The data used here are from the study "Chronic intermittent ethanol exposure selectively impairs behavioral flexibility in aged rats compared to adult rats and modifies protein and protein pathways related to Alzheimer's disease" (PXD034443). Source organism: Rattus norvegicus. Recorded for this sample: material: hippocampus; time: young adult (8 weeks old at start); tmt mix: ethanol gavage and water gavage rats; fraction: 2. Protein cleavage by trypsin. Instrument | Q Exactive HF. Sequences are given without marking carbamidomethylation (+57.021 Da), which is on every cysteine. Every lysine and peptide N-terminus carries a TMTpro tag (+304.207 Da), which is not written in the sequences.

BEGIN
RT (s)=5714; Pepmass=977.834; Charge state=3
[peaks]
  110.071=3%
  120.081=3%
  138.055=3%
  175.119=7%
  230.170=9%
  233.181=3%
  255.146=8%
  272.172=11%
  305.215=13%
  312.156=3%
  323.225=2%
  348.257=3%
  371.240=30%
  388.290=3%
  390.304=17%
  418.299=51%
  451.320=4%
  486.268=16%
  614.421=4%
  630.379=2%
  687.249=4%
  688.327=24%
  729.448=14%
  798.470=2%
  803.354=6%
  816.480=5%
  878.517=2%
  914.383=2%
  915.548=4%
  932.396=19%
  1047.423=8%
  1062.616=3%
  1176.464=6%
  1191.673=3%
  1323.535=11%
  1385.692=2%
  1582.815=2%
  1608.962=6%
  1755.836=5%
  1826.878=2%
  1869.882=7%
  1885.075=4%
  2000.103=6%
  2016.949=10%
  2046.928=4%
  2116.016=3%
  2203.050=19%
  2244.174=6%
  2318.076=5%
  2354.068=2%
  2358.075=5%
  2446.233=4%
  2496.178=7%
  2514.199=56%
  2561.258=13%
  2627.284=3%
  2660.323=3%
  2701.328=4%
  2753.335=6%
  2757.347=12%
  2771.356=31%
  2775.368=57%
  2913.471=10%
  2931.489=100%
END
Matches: {"LPVDSVFNKFEDEDSDDVPR": "99%"}
Molecular formula: C117[13C]14H201N27[15N]4O44; Share of listed intensity explained: 74%; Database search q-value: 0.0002; Residues the ladder does not order: P2-V3, S15-D16
Fragment annotation:
  120.081 F immonium
  175.119 y1
  255.146 y2-NH3
  272.172 y2
  305.215 intact tag
  312.156 internal PVD
  371.240 y3
  390.304 a1
  418.299 b1
  486.268 y4
  614.421 b3
  688.327 y6
  729.448 b4
  798.470 b5-H2O
  803.354 y7
  816.480 b5
  878.517 b10++
  914.383 y8-H2O
  915.548 b6
  932.396 y8
  1047.423 y9
  1062.616 b7
  1176.464 y10
  1323.535 y11
  1608.962 b9
  1755.836 y12
  1869.882 y13
  1885.075 b11
  2000.103 b12
  2016.949 y14
  2116.016 y15
  2203.050 y16
  2244.174 b14
  2318.076 y17
  2446.233 b16
  2496.178 y19-H2O
  2514.199 y19
  2561.258 b17
  2660.323 b18
  2931.489 p